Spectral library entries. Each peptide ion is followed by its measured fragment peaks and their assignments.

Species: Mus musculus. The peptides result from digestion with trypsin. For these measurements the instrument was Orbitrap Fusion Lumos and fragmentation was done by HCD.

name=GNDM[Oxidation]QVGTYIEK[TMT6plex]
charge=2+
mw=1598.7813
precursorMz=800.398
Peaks
(136.076 4) = imm. Y
(165.069 3)
(172.072 4) = b2
(178.201 6)
(182.045 3)
(183.113 2)
(199.071 2)
(212.103 2)
(230.170 17) = cleaved tag
(259.075 2)
(263.070 7) = internal DM[Oxidation]
(270.072 4) = b3-NH3
(276.101 6) = internal M[Oxidation]Q
(280.096 3)
(287.099 16) = b3
(304.129 5)
(325.114 5)
(327.130 3)
(341.146 2)
(353.109 3)
(370.136 3) = b4-CH4SO
(375.170 2) = internal M[Oxidation]QV
(376.276 32) = y1
(377.113 2) = internal NDM[Oxidation]
(387.163 3)
(391.128 6) = internal DM[Oxidation]Q
(398.131 2)
(416.124 3) = b4-H2O
(417.108 6) = b4-NH3
(434.134 8) = b4
(446.131 2)
(451.161 5)
(463.158 4)
(464.142 2)
(481.168 6)
(487.308 3) = y2-H2O
(488.181 3)
(497.199 3)
(498.195 4) = b5-CH4SO
(505.319 38) = y2
(527.156 3)
(544.182 2) = b5-H2O
(545.166 4) = b5-NH3
(552.242 2)
(562.193 3) = b5
(563.210 4)
(569.268 3)
(580.236 4)
(597.263 3) = b6-CH4SO
(616.240 2)
(618.403 30) = y3
(628.414 2)
(781.466 30) = y4
(864.501 2) = y5-H2O
(882.513 17) = y5
(895.509 2)
(921.524 15) = y6-H2O
(939.535 100) = y6
(1020.593 5) = y7-H2O
(1038.603 29) = y7
(1131.623 2)
(1148.651 2) = y8-H2O
(1149.635 6) = y8-NH3
(1166.662 5) = y8
//
Est. probability: 0.99

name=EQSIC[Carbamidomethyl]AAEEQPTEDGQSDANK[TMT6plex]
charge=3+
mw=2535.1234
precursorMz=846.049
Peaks
(133.043 10) = imm. C(cam)
(171.113 20) = internal PT-CO
(173.128 8) = internal SI-CO
(178.204 33)
(181.097 18) = internal PT-H2O
(186.087 8) = internal GQ
(199.108 16) = internal PT
(201.087 11) = internal AE
(201.123 8) = internal SI
(204.080 8) = internal C[Carbamidomethyl]A-CO
(229.118 8)
(230.170 71) = cleaved tag
(231.097 9) = internal TE
(232.075 14) = internal C[Carbamidomethyl]A
(240.098 37) = b2-H2O
(241.082 16) = b2-NH3
(258.109 25) = b2
(259.093 8) = internal EE
(303.112 28) = internal C[Carbamidomethyl]AA
(309.119 21)
(310.104 15)
(310.140 15) = internal PTE-H2O
(313.244 8)
(327.130 35) = b3-H2O
(328.151 9) = internal PTE
(330.271 7)
(344.145 19)
(345.141 11) = b3
(346.125 10) = internal TED
(358.162 8)
(369.141 9) = internal EEQ-H2O
(376.276 63) = y1
(387.151 8) = internal EEQ
(394.209 15)
(412.219 12)
(422.204 14)
(432.155 19) = internal C[Carbamidomethyl]AAE
(440.215 21) = b4-H2O
(443.178 23) = internal PTED
(490.319 64) = y2
(517.225 13)
(561.198 10)
(561.356 100) = y3
(610.248 7)
(628.258 10) = internal PTEDGQ
(676.383 62) = y4
(696.340 7)
(745.406 8) = y5-H2O
(750.861 8) = y12-H2O++
(751.363 11) = y12-H2O++ iso1
(763.415 100) = y5
(830.320 7)
(874.447 9) = y6-NH3
(891.474 13) = y6
(931.469 11) = y7-NH3
(948.496 38) = y7
(1063.523 27) = y8
(1175.548 10) = y9-NH3
(1192.564 13) = y9
(1293.609 10) = y10
(1294.614 11) = y10 iso1
(1372.655 8) = y11-H2O
(1390.667 18) = y11
(1391.669 23) = y11 iso1
//
Est. probability: 0.99

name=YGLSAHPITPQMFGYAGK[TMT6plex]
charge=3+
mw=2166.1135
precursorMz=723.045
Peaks
(120.081 39) = imm. F
(136.076 48) = imm. Y
(178.202 12)
(193.097 10) = a2
(198.124 5) = internal PQ-CO
(207.113 4) = internal YA-CO
(211.144 3) = internal PI
(221.092 9) = b2
(226.119 25) = internal PQ
(230.170 24) = cleaved tag
(235.108 3) = internal YA
(251.121 7) = internal MF-CO
(279.116 3) = internal MF
(296.135 4) = internal SAH
(312.192 5) = internal PIT
(336.138 4) = internal MFG
(357.159 5) = internal PQM
(376.276 19) = y1
(377.239 4)
(432.294 4)
(433.297 100) = y2
(438.246 4)
(448.276 7)
(466.241 4)
(504.334 91) = y3
(519.313 27)
(537.303 5) = internal PITPQ
(547.340 9)
(583.302 4) = b11++
(601.309 23) = a6
(607.320 3)
(611.293 5) = b6-H2O
(629.304 46) = b6
(634.372 12)
(654.381 6)
(667.397 31) = y4
(676.379 3)
(682.376 38)
(726.357 5) = b7
(745.402 6)
(759.414 3)
(763.414 8)
(777.424 3)
(801.449 5)
(811.445 8) = a8
(829.443 15) = y13-H2O++
(832.431 5)
(839.440 17) = b8
(846.460 5)
(871.486 27) = y6
(896.461 10)
(912.492 6) = a9
(922.477 25) = b9-H2O
(940.487 39) = b9
(957.500 10)
(1002.530 14) = y7
(1018.498 6)
(1054.567 4)
(1085.563 3)
(1137.603 7) = a11
(1165.598 36) = b11
(1268.645 5) = a12
(1296.638 12) = b12
(1500.730 5) = b14
//
Est. probability: 0.99

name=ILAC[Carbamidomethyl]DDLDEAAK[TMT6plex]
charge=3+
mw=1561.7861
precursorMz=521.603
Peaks
(133.043 6) = imm. C(cam)
(143.081 2) = internal AA
(155.082 2)
(178.201 10)
(178.207 2)
(185.056 6)
(199.181 17) = a2
(201.123 3) = internal DL-CO
(204.080 4) = internal AC[Carbamidomethyl]-CO
(215.048 2)
(217.082 5) = internal DE-CO
(224.160 3) = y2++
(227.175 15) = b2
(229.118 5) = internal DL
(230.170 23) = cleaved tag
(231.061 2) = internal DD
(232.075 12) = internal AC[Carbamidomethyl]
(245.077 13) = internal DE
(256.093 3)
(276.065 9) = internal C[Carbamidomethyl]D
(298.213 7) = b3
(315.259 2)
(343.254 3)
(344.145 4) = internal DDL
(345.159 2) = internal LAC[Carbamidomethyl]
(347.102 10) = internal AC[Carbamidomethyl]D
(359.249 2) = y1-NH3
(373.081 2)
(375.273 2)
(376.276 77) = y1
(391.092 26) = internal C[Carbamidomethyl]DD
(447.313 100) = y2
(456.338 2)
(459.173 4) = internal DDLD
(462.129 17) = internal AC[Carbamidomethyl]DD
(472.325 3)
(473.328 25)
(476.181 2)
(500.272 8)
(504.176 4) = internal C[Carbamidomethyl]DDL
(513.262 6)
(518.350 43) = y3
(529.208 3)
(547.218 3)
(557.202 2)
(571.365 14)
(573.270 4) = b5
(575.212 6)
(601.192 2)
(619.202 6)
(629.382 8) = y4-H2O
(647.392 11) = y4
(660.302 2) = y10-NH3++
(670.286 2) = b6-H2O
(688.297 13) = b6
(690.239 3)
(701.439 3)
(762.419 7) = y5
(804.325 2)
(886.560 2)
(888.568 3)
(889.567 3)
(916.406 3) = b8
(917.409 4)
//
Est. probability: 0.99